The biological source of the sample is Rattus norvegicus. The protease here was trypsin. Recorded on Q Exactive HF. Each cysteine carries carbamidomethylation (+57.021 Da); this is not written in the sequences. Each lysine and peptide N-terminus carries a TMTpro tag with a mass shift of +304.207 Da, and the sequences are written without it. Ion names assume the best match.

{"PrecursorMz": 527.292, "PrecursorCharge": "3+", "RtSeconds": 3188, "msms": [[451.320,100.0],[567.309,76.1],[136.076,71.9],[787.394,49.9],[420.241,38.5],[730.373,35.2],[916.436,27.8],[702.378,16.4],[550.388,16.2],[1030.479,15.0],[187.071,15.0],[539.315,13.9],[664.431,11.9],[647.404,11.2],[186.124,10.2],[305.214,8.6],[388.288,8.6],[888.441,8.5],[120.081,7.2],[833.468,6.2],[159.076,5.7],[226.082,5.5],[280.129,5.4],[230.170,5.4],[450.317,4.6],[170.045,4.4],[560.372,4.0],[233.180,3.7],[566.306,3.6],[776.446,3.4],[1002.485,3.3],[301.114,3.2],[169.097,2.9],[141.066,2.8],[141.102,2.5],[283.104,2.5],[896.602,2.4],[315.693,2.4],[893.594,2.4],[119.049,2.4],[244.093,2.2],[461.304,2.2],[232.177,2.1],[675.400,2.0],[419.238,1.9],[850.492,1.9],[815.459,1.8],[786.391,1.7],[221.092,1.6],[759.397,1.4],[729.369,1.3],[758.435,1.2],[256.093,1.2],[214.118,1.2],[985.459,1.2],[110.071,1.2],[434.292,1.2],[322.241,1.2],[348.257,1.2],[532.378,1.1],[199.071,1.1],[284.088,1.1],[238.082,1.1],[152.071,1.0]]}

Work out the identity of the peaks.
451.32	y1
550.39	y2
664.43	y3
850.49	y5
420.24	b1
567.31	b2
730.37	b3
787.39	b4
916.44	b5
1030.48	b6
434.29	y1-NH3
532.38	y2-H2O
647.40	y3-NH3
776.45	y4-NH3
833.47	y5-NH3
539.32	a2
702.38	a3
759.40	a4
888.44	a5
1002.49	a6
159.08	int GE-CO
186.12	int NV-CO
187.07	int GE
214.12	int NV
221.09	int YG
226.08	int EN-H2O
244.09	int EN
283.10	int GEN-H2O
301.11	int GEN
120.08	F immonium
136.08	Y immonium
305.21	cleaved tag

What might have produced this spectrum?
DFYGENVK (0.99)

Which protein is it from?
Aldehyde dehydrogenase family 3 member A2 (Aldh3a2, P30839), residues 267 to 274.

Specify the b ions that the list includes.
b1, b2, b3, b4, b5 and b6.

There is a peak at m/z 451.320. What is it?
That peak, m/z 451.320, is y1: the last residue (K), charge 1+.